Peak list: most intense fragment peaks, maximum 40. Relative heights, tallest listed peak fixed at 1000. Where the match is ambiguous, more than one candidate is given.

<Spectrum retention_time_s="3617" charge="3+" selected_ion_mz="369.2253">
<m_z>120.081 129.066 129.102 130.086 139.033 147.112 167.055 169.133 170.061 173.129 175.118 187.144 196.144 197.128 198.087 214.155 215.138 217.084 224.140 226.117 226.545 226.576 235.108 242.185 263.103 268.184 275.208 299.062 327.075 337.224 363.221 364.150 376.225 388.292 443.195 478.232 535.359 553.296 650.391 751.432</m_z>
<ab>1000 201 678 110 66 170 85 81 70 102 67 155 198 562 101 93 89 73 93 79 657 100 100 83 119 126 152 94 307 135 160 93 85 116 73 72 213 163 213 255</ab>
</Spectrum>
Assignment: QILTDFLKK [99%]
Modifications: none; Molecular formula: C52H88N12O14; Monoisotopic mass: 1104.6543 Da; Intensity explained: 68%; Bond coverage: 6 of 8; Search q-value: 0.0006; From protein: GTPase (Ferpe_0985, H9UC52); Neutral mass: 1104.654 Da; Peptide ends: one end was not made by the enzyme; Stretches of unproven order: Q1-L3
Annotated peaks:
* 147.112 = y1+
* 275.208 = y2+
* 388.292 = y3+
* 535.359 = y4+
* 268.184 = y4++
* 650.391 = y5+
* 751.432 = y6+
* 376.225 = y6++
* 129.102 = y1-H2O+
* 130.086 = y1-NH3+
* 224.140 = b2-H2O+
* 337.224 = b3-H2O+
* 553.296 = b5-H2O+
* 214.155 = a2+
* 363.221 = parent-H2O+++
* 187.144 = internal LT-CO
* 197.128 = internal LT-H2O
* 215.138 = internal LT
* 217.084 = internal TD
* 235.108 = internal DF-CO
* 242.185 = internal LK
* 263.103 = internal DF
* 364.150 = internal TDF
* 120.081 = imm F

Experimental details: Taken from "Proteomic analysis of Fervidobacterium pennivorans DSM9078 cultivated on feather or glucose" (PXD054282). Organism: Fervidobacterium pennivorans DSM 9078. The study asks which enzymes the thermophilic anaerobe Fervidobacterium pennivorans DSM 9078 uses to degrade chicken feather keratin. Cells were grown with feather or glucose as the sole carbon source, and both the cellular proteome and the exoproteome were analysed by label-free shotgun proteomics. Sample details: strain: DSM 9078; genome: CP003260. Digestion protease: trypsin. Instrument | Orbitrap Exploris 480.